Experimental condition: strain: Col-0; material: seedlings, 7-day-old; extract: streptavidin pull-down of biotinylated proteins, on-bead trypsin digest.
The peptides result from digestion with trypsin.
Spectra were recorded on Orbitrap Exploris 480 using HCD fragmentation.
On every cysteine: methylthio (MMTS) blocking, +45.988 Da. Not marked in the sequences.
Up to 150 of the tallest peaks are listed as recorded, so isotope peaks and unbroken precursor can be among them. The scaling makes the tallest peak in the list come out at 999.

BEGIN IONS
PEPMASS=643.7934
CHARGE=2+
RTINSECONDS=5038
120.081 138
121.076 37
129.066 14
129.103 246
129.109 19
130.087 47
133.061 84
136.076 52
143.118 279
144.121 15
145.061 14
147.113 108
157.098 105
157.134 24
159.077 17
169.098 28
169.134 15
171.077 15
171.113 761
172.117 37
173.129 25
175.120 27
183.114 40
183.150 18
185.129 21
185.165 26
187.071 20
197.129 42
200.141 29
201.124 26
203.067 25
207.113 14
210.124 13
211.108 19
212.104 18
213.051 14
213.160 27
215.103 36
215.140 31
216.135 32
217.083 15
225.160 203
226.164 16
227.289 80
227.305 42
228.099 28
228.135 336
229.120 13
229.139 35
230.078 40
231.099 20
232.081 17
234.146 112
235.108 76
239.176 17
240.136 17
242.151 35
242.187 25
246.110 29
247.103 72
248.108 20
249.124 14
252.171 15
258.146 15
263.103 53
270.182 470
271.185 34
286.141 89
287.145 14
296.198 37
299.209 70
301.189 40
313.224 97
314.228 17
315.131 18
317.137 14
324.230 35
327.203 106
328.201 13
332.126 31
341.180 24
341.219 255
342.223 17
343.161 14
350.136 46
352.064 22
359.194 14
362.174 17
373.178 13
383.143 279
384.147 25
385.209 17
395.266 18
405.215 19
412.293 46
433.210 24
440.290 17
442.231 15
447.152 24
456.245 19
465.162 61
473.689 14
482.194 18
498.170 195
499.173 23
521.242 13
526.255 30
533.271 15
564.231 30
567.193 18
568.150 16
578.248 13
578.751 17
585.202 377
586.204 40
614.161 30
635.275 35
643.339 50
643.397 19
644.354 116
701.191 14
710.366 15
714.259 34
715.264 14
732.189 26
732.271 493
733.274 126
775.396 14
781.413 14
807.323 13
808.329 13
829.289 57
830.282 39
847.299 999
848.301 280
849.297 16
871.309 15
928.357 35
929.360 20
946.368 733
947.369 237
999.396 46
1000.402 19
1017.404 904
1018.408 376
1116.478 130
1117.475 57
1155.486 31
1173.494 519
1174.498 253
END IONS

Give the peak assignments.
147.113 (y1) | 234.146 (y2) | 383.143 (y3) | 498.170 (y4) | 585.202 (y5) | 732.271 (y6) | 847.299 (y7) | 946.368 (y8) | 473.689 (y8^2) | 1017.404 (y9) | 1116.478 (y10) | 1173.494 (y11) | 171.113 (b2) | 270.182 (b3) | 341.219 (b4) | 440.290 (b5) | 129.103 (y1-18) | 130.087 (y1-17) | 216.135 (y2-18) | 567.193 (y5-18) | 714.259 (y6-18) | 829.289 (y7-18) | 928.357 (y8-18) | 999.396 (y9-18) | 1155.486 (y11-18) | 578.248 (y11-18^2) | 252.171 (b3-18) | 143.118 (a2) | 242.187 (a3) | 313.224 (a4) | 412.293 (a5) | 635.275 (prec-17^2) | 157.098 (internal GV) | 203.067 (internal SD) | 207.113 (internal FS-28) | 215.103 (internal VD) | 228.135 (internal GVA) | 235.108 (internal FS) | 263.103 (internal DF) | 286.141 (internal AVD) | 327.203 (internal GVAV) | 332.126 (internal DFS-18) | 350.136 (internal DFS) | 352.064 (internal SDC) | 362.174 (internal VDF) | 385.209 (internal VAVD) | 433.210 (internal AVDF) | 465.162 (internal DFSD) | 120.081 (imm(F)) | 144.121 (a2 isotope) | 172.117 (b2 isotope) | 229.139 (internal GVA isotope) | 271.185 (b3 isotope) | 287.145 (internal AVD isotope) | 314.228 (a4 isotope) | 342.223 (b4 isotope) | 384.147 (y3 isotope) | 499.173 (y4 isotope) | 578.751 (y11-18^2 isotope) | 586.204 (y5 isotope) | 715.264 (y6-18 isotope) | 733.274 (y6 isotope) | 848.301 (y7 isotope) | 849.297 (y7 2nd isotope) | 929.360 (y8-18 isotope) | 947.369 (y8 isotope) | 1000.402 (y9-18 isotope) | 1018.408 (y9 isotope) | 1117.475 (y10 isotope) | 1174.498 (y11 isotope)

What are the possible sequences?
IGVAVDFSDCSK (confidence 0.99)

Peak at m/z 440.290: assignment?
m/z 440.290 is due to b5, that is, the first 5 residues (IGVAV), charge 1+.

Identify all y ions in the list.
y1, y2, y3, y4, y5, y6, y7, y8, y9, y10 and y11.